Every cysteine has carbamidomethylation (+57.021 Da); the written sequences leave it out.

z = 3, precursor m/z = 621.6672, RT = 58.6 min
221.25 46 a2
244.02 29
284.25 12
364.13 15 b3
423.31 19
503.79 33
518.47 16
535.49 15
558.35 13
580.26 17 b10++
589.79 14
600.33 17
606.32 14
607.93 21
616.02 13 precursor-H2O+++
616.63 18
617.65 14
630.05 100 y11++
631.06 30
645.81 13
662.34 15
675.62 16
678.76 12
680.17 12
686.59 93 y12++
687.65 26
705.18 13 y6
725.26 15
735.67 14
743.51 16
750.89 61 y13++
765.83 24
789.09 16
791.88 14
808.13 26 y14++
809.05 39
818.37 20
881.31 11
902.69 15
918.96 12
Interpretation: TFDKILVANRGEIACR
Probability correct: 90%
Other candidates: n/a
PTMs: only the fixed ones
Molecular formula: C80H135N25O24S
Monoisotopic mass: 1861.9833 Da
Mass error: -1.9 ppm
Bond coverage: 5 of 15
Organism: Homo sapiens
Residues the ladder does not order: T1-F2, L6-R10, G11-R16

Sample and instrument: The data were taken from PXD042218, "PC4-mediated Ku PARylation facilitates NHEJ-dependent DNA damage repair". Taxon: Homo sapiens. Recorded for this sample: strain: Huh7; material: cell lysate; treatment: immunoprecipitation with anti-PC4 antibody; extract: anti-PC4 immunoprecipitate. Protease: trypsin. Acquired on Orbitrap Fusion with HCD. MS2 resolution: low (0.5 m/z tolerance).